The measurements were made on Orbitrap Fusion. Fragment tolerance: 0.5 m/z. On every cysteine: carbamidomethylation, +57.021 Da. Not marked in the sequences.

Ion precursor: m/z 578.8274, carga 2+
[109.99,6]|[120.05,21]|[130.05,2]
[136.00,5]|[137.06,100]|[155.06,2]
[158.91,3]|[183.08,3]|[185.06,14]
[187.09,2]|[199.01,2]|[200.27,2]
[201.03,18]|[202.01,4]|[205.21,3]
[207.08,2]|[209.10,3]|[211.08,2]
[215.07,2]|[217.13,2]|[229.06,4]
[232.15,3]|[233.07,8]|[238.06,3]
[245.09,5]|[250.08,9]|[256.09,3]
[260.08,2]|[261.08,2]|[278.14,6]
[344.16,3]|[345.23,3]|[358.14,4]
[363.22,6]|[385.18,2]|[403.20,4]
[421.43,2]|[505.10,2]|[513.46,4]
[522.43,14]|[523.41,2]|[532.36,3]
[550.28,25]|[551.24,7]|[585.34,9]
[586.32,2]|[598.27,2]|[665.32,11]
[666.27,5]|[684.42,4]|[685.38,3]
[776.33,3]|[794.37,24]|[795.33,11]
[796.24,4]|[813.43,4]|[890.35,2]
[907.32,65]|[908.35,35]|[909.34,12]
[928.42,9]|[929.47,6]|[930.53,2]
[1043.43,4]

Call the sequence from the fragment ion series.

Converting the precursor at m/z 578.8274 (2+) to neutral mass gives 1155.640 Da.

The y series is read from the C-terminus and starts from water plus a proton (19.018):
y? 185.06: +166.04 = a gap that this step does not resolve
y? 256.09: +71.03 = A
y? 403.20: +147.11 = F
y? 550.28: +147.08 = F
y? 665.32: +115.04 = D
y? 794.37: +129.05 = E
y? 907.32: +112.95 = L/I
y? 1043.43: +136.11 = a gap that this step does not resolve
MH+ minus the last y ion: 113.22 = L/I

Start at 1.007 (a proton) and follow the b series from the N-terminus:
b? 250.08: +249.07 = a gap that this step does not resolve
b? 363.22: +113.14 = L/I

What the steps support is L[gap 136.11]LEDFFA[gap 166.04]; they leave the rest open. Read L as L or I.

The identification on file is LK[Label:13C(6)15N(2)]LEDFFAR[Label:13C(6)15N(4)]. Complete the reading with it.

K[Label:13C(6)15N(2)] weighs 136.109, for the gap of 136.11.
R[Label:13C(6)15N(4)] weighs 166.109, for the gap of 166.04.
Whole peptide: calculated 1155.641 Da, measured 1155.640.

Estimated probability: 99%
Interpreted peaks:
185.06 y1+ +R[Label:13C(6)15N(4)]
256.09 y2+ +A
403.20 y3+ +F
550.28 y4+ +F
665.32 y5+ +D
794.37 y6+ +E
907.32 y7+ +L
1043.43 y8+ +K[Label:13C(6)15N(2)]
522.43 y8++
250.08 b2+ +LK[Label:13C(6)15N(2)]
363.22 b3+ +L
238.06 y2-H2O+
385.18 y3-H2O+
776.33 y6-H2O+
890.35 y7-NH3+
232.15 b2-H2O+
233.07 b2-NH3+
120.05 immonium F
551.24 y4+ M+1
666.27 y5+ M+1
795.33 y6+ M+1
908.35 y7+ M+1